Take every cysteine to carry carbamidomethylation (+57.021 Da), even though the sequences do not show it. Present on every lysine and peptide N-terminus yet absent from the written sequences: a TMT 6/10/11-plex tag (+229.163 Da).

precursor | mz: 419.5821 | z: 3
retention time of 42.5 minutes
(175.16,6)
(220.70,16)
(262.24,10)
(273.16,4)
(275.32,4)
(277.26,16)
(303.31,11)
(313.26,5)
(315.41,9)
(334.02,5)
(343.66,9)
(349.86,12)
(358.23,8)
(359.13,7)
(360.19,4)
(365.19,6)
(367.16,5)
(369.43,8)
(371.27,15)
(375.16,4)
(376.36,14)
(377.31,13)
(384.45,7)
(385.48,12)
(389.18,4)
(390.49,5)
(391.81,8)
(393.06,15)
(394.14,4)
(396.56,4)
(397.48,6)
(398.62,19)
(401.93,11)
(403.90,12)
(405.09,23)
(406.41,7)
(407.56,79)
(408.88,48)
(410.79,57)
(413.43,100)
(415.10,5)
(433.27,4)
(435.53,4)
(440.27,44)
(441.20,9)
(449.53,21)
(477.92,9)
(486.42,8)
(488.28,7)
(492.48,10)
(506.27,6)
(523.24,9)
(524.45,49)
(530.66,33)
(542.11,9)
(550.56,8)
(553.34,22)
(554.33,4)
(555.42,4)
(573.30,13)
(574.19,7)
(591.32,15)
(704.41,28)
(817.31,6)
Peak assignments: y1 +R = 175.16; y2 +Q = 303.31; y3 +H = 440.27; y3^2 = 220.70; y4 +L = 553.34; y4^2 = 277.26; y6^2 +TL = 384.45; b3 +YPT = 591.32; b4 +L = 704.41; b6^2 +LH = 477.92; b7^2 +Q = 542.11; b3-18 = 573.30; a1 = 365.19; y3 isotope = 441.20; y4 isotope = 554.33
Match: YPTLLHQR, confident
Formula: C55[13C]4H94N15[15N]O14; Explained intensity: 23%; Cleavages seen: 6 of 7; Source protein: Lysophospholipase D GDPD1 (GDPD1, Q8N9F7); Position in protein: 26-33; Organism: Homo sapiens; Precursor neutral mass: 1255.724 Da; Order not shown by the fragments: Y1-P2

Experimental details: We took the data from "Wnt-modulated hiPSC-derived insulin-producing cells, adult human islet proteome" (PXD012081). Species sampled: Homo sapiens. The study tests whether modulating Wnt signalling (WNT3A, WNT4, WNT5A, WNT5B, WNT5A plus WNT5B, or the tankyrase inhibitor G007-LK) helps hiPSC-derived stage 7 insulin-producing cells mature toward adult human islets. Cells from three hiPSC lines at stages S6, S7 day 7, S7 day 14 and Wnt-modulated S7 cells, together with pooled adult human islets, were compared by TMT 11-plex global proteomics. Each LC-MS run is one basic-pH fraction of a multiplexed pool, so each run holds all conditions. The peptides result from digestion with trypsin. Recorded with CID fragmentation (instrument: Orbitrap Fusion). Fragment m/z values are accurate only to about 0.5.